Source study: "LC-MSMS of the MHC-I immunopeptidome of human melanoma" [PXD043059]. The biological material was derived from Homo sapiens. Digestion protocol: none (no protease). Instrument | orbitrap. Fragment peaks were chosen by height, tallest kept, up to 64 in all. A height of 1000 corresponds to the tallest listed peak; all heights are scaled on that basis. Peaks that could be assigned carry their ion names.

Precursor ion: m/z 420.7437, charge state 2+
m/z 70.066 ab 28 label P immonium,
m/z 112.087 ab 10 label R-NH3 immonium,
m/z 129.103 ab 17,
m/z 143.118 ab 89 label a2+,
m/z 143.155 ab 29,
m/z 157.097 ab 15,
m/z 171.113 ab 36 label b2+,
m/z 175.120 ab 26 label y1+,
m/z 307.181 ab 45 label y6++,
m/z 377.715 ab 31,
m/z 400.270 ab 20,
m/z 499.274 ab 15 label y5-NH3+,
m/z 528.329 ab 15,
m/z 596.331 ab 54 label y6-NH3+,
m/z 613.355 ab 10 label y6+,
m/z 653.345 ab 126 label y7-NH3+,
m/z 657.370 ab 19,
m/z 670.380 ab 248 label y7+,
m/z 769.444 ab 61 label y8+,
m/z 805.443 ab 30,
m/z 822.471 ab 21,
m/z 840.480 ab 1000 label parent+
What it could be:
#1 AVGPGGRAR, very strong, 99%
Modified residues: none | Molecular formula: C34H61N15O10 | Intensity explained: 90% | Protein match: Runt-related transcription factor 3 (RUNX3, Q13761) | Protein positions: 41-49 | Precursor neutral mass: 839.473 Da